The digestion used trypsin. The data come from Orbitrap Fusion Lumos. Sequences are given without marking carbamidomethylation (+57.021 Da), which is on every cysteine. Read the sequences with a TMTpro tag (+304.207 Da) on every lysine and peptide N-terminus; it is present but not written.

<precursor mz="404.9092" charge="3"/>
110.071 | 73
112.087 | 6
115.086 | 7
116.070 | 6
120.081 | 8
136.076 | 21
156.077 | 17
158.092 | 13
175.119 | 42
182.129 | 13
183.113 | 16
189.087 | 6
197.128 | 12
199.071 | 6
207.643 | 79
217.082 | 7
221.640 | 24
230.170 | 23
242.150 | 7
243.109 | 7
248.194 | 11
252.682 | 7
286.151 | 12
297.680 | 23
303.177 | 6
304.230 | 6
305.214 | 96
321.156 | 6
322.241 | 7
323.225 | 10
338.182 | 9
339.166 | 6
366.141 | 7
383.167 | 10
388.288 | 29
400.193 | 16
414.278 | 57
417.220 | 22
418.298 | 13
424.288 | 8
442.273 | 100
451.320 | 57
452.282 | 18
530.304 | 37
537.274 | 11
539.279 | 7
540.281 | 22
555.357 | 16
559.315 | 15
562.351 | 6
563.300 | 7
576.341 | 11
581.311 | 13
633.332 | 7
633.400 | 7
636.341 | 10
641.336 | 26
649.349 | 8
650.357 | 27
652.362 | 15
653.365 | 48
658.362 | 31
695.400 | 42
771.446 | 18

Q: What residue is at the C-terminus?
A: Residue: arginine (R).

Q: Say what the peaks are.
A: 175.12 = y1 | 303.18 = y2 | 417.22 = y3 | 530.30 = y4 | 658.36 = y5 | 771.45 = y6 | 442.27 = b1 | 221.64 = b1²⁺ | 555.36 = b2 | 158.09 = y1-NH3 | 286.15 = y2-NH3 | 400.19 = y3-NH3 | 641.34 = y5-NH3 | 414.28 = a1 | 110.07 = immonium H | 112.09 = immonium R-NH3 | 305.21 = cleaved tag

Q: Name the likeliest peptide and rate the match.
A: HLQINQR [0.99]

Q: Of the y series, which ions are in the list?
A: y1, y2, y3, y4, y5 and y6.

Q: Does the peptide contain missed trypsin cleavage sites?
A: Zero missed sites.